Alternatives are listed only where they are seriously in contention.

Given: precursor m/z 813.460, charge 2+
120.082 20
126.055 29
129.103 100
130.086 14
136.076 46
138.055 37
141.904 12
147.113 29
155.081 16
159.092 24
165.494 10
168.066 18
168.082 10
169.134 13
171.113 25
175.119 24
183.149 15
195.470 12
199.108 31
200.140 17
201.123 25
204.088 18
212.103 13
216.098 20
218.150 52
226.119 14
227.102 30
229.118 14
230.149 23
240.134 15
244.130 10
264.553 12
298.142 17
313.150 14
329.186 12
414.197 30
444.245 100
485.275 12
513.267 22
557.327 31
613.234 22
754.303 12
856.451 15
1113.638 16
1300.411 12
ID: TPSQVTKIVDIPEAK
Estimated probability: 0.99
Modified residues: none; Theoretical neutral mass: 1624.9036 Da; Bonds covered: 7 of 14; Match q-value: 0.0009; Residues whose order the peaks leave open: T1-P2, S3-Q4, T6-D10, P12-E13
Matched peaks:
| m/z | ion |
|---|---|
| 129.103 | y1-H2O |
| 130.086 | y1-NH3 |
| 147.113 | y1 |
| 171.113 | a2 |
| 199.108 | b2 |
| 200.140 | y2-H2O |
| 201.123 | y2-NH3 |
| 218.150 | y2 |
| 298.142 | PEA internal |
| 313.150 | PSQ internal |
| 329.186 | y3-H2O |
| 414.197 | b4 |
| 444.245 | y4 |
| 485.275 | a5 |
| 513.267 | b5 |
| 557.327 | y5 |

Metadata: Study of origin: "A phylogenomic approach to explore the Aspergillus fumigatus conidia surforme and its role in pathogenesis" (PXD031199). The sample: material: conidial surface peptides (trypsin shaving); medium: potato dextrose agar. The proteins were cleaved with trypsin. Spectra from Q Exactive HF.